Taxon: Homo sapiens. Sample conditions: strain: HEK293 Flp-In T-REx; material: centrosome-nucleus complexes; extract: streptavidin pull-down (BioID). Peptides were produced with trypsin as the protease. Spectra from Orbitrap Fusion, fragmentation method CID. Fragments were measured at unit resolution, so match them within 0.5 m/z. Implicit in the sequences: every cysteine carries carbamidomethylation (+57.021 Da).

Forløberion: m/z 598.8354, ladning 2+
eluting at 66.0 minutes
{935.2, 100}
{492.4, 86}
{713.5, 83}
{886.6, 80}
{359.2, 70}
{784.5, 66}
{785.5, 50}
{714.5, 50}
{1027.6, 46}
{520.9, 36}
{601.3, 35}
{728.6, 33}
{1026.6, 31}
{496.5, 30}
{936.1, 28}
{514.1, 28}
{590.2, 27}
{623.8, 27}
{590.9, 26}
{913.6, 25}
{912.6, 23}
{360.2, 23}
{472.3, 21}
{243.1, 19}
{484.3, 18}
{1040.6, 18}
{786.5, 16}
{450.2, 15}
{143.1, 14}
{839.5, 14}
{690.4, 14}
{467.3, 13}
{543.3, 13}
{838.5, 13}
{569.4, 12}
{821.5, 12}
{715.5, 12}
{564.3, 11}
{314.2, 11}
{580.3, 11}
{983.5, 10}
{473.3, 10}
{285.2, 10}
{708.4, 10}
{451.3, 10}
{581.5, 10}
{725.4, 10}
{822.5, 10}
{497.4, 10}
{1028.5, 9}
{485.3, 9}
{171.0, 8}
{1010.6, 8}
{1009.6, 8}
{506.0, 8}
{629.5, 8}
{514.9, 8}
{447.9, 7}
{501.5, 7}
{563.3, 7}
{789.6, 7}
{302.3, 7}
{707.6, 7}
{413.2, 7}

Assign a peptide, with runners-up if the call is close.
GINQALGALPDK
Est. probability: 0.99
Other candidates: none found

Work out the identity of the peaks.
| m/z | ion |
|---|---|
| 713.5 | y7 |
| 359.2 | y3 |
| 784.5 | y8 |
| 714.5 | y7 M+1 |
| 1026.6 | y10 |
| 590.2 | precursor-H2O++ |
| 912.6 | y9 |
| 360.2 | y3 M+1 |
| 472.3 | y4 |
| 484.3 | b5 |
| 467.3 | b5-NH3 |
| 543.3 | y5 |
| 838.5 | b9 |
| 569.4 | a6 |
| 821.5 | b9-NH3 |
| 580.3 | b6-NH3 |
| 285.2 | b3 |
| 708.4 | b8-NH3 |
| 725.4 | b8 |
| 171.0 | b2 |
| 1009.6 | y10-NH3 |
| 447.9 | y9-H2O++ |
| 707.6 | b8-H2O |
| 413.2 | b4 |